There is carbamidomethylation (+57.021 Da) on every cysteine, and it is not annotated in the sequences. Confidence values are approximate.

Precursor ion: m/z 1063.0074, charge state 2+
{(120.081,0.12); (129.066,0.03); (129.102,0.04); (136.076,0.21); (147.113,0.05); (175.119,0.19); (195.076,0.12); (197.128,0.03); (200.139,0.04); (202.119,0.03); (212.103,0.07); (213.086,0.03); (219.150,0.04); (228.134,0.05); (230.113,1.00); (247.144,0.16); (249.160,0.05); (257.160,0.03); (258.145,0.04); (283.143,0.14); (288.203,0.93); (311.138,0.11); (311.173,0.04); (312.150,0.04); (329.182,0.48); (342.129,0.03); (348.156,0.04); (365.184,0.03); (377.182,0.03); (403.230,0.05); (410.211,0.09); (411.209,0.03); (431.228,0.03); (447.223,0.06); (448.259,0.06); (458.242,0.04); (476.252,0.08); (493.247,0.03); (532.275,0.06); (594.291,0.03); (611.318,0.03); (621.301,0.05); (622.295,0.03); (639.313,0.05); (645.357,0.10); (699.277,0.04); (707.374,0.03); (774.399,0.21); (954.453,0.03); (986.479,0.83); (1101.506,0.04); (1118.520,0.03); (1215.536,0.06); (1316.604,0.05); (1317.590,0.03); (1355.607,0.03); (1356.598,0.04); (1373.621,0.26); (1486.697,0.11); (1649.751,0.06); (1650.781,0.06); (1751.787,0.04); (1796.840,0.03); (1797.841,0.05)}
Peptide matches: {"TQVFYIGTNDPDELEDIR": 0.99}
Elemental formula: C93H141N23O34
Monoisotopic mass: 2124.0011 Da
Precursor mass error: -0.4 ppm
Bond coverage: 14 of 17
Organism: Proteus mirabilis
Observed mass: 2124.000 Da
Annotated peaks:
120.081  imm(F)
136.076  imm(Y)
175.119  y1
200.139  internal-QV-CO
202.119  a2
212.103  b2-H2O
213.086  b2-NH3
219.150  internal-VF-CO
228.134  internal-QV
230.113  b2
247.144  internal-VF
283.143  internal-FY-CO
288.203  y2
311.138  internal-FY
311.173  b3-H2O
329.182  b3
342.129  internal-PDE
403.230  y3
448.259  a4
458.242  b4-H2O
476.252  b4
532.275  y4
611.318  a5
621.301  b5-H2O
639.313  b5
645.357  y5
774.399  y6
986.479  y8
1101.506  y9
1316.604  y11
1355.607  y12-H2O
1356.598  y12-NH3
1373.621  y12
1486.697  y13
1649.751  y14
1796.840  y15
1797.841  y15 isotope

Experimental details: Species listed for the study: Candida albicans and Proteus mirabilis HI4320. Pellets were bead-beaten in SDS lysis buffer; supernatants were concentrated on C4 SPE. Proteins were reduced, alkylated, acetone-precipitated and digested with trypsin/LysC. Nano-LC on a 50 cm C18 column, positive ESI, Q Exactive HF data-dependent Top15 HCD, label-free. Recorded for this sample: strain: HI4320; medium: KBM cell culture medium; treatment: none (unconditioned medium); time: 5 h. Digestion enzyme: trypsin. MS used: Q Exactive HF.